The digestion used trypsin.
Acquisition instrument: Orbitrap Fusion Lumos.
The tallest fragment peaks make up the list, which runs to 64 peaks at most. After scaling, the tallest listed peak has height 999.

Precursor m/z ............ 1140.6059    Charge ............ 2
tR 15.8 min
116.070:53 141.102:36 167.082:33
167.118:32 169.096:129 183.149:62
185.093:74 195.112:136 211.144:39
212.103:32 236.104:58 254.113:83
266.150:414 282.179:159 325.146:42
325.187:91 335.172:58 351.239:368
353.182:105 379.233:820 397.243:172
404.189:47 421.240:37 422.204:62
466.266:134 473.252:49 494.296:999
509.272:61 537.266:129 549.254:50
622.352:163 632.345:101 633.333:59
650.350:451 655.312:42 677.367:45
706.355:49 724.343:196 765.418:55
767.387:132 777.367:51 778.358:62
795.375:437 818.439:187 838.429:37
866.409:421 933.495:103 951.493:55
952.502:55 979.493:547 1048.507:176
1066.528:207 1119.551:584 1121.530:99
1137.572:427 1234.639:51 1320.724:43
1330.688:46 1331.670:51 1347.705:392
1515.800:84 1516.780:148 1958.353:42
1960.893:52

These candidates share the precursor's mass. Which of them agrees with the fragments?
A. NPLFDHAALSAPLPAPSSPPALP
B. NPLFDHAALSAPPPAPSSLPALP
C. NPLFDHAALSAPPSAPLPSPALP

A - NPLFDHAALSAPLPAPSSPPALP. b and y ion matches: 16 for A, 12 for B and 12 for C.

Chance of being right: 0.99
Fragment annotation: 116.070 = y1; 141.102 = internal AP-CO; 167.082 = internal PS-H2O; 167.118 = internal PP-CO; 169.096 = internal AP; 185.093 = internal PS; 195.112 = internal PP; 211.144 = y2-H2O; 212.103 = b2; 266.150 = internal PAP; 282.179 = y3-H2O; 325.187 = b3; 353.182 = internal PAPS; 379.233 = y4-H2O; 397.243 = y4; 494.296 = y5; 537.266 = internal PAPSSP; 650.350 = y7-H2O; 724.343 = b6; 765.418 = y8; 767.387 = a7; 777.367 = b7-H2O; 778.358 = b7-NH3; 795.375 = b7; 818.439 = y9-H2O; 866.409 = b8; 933.495 = y10; 979.493 = b9; 1048.507 = b10-H2O; 1066.528 = b10; 1119.551 = b11-H2O; 1137.572 = b11; 1234.639 = b12; 1330.688 = b13-NH3; 1347.705 = b13; 1515.800 = b15